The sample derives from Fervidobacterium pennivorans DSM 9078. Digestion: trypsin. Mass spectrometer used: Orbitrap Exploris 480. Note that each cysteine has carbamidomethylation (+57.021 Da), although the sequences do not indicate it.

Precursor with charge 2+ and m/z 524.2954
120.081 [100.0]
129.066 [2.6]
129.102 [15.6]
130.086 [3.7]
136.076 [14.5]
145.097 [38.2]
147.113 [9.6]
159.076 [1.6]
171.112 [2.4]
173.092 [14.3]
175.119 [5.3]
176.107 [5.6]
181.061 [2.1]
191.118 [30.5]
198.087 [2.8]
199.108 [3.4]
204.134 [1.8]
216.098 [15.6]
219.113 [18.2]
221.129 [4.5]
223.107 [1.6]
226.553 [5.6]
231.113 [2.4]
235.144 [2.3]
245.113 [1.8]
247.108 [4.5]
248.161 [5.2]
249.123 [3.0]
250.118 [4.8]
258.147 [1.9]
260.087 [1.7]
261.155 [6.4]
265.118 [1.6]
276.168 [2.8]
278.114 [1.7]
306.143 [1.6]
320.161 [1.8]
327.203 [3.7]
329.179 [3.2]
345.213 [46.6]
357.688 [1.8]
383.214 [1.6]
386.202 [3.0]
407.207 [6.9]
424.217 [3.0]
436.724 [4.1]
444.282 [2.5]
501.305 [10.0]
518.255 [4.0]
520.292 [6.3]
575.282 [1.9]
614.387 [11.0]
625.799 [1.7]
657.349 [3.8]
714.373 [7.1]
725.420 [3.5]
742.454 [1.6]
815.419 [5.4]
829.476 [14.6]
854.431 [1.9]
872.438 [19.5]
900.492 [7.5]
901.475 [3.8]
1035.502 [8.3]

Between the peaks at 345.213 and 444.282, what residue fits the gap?
Gap of 99.069 observed, consistent with residue mass 99.068 for valine (V).

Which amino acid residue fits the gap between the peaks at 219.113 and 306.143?
The gap equals 87.030 and corresponds to serine (S), which has a residue mass of 87.032.

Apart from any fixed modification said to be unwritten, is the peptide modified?
Modifications to report: none.

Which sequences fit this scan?
FASQLGVPTK
Est. probability: 99%
Could also be: none

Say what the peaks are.
y(1) 147.113
y(2) 248.161
y(3) 345.213
y(4) 444.282
y(5) 501.305
y(6) 614.387
y(7) 742.454
y(8) 829.476
b(2) 219.113
b(3) 306.143
b(9) 901.475
y(1)-18 129.102
y(1)-17 130.086
y(3)-18 327.203
y(7)-17 725.420
a(2) 191.118
int AS 159.076
int LG 171.112
int SQ-18 198.087
int PT 199.108
int SQ 216.098
int SQL 329.179
int SQLG 386.202
imm F 120.081
Further peaks fit a co-eluting peptide: TAFTNYGTGHIMTR, charge 3, m/z 523.92; its peaks: b(2) 173.092, y(1) 175.119, y(2) 276.168, b(3) 320.161, y(3) 407.207, y(4) 520.292, y(5) 657.349, y(6) 714.373, y(7) 815.419, y(8) 872.438, y(9) 1035.502